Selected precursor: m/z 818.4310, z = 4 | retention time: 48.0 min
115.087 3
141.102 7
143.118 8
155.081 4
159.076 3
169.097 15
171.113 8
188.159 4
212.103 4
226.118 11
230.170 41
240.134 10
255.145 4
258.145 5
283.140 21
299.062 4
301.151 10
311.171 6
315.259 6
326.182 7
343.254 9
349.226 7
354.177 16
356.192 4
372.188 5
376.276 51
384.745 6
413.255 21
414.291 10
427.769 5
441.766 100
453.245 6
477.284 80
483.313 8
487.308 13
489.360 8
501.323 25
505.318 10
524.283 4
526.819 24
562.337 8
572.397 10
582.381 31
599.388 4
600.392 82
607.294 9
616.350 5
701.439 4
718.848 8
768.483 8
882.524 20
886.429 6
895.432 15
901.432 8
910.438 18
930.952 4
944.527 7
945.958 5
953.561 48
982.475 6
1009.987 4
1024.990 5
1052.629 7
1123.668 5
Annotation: 376.276 y1; 505.318 y2; 982.475 y7; 718.848 y13++; 910.438 y18++; 945.958 y19++; 1024.990 y21++; 343.254 b1; 414.291 b2; 501.323 b3; 600.392 b4; 768.483 b6; 882.524 b8; 953.561 b9; 1052.629 b10; 1123.668 b11; 487.308 y2-H2O; 901.432 y18-H2O++; 483.313 b3-H2O; 582.381 b4-H2O; 315.259 a1; 572.397 a4; 141.102 int PA-CO; 143.118 int AV-CO; 155.081 int PG; 159.076 int AS; 169.097 int PA; 171.113 int AV; 226.118 int PAG; 240.134 int AAP; 258.145 int ASV; 283.140 int PAGG; 311.171 int AAPA; 354.177 int PAGGA; 453.245 int PAGGAV; 230.170 intact tag
Proposed sequence: (+229.16)-LASVPAGGAVAVSAAPGSAAPAAGSAPAAAEEK(+229.16) and a calcium ion in place of two protons (+37.947 Da), position not fixed by the fragments
Match probability: 90%
Observed mass: 3269.695 Da

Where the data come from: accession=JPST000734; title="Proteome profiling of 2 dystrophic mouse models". The sample comes from Mus musculus. The protease used was trypsin. The fragmentation method was HCD, and the measurements were made on Q Exactive.